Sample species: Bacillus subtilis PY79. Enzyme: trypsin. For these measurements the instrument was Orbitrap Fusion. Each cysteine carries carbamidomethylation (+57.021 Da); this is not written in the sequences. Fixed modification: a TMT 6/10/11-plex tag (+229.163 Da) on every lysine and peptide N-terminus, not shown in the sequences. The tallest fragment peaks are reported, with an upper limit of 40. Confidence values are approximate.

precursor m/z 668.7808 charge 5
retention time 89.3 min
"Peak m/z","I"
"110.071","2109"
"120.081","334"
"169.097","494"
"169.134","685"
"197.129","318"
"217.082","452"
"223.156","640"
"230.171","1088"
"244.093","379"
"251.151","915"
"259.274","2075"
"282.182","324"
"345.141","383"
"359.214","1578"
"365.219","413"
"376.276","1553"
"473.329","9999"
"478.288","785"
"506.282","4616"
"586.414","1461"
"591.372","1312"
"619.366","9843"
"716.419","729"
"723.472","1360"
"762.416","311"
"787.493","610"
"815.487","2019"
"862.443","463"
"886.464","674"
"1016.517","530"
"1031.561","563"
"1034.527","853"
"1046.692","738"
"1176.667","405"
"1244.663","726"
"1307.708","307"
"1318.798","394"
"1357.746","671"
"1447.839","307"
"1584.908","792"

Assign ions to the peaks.
110.07 (immonium H), 120.08 (immonium F), 169.10 (internal-PA), 169.13 (internal-PV-CO), 197.13 (internal-PV), 217.08 (internal-TD), 223.16 (internal-LH-CO), 230.17 (tag ion), 244.09 (internal-DQ), 251.15 (internal-LH), 282.18 (internal-PAL), 345.14 (internal-TDQ), 359.21 (b1), 376.28 (y1), 473.33 (y2), 478.29 (a2), 506.28 (b2), 586.41 (y3), 591.37 (a3), 619.37 (b3), 716.42 (b4), 723.47 (y4), 787.49 (a5), 815.49 (b5), 1031.56 (b7), 1046.69 (y7), 1318.80 (y10), 1447.84 (y11), 1584.91 (y12)

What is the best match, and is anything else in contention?
EFLPVTDQTPALTLHEGNTPLIHLPK
ID confidence: almost certain, 99%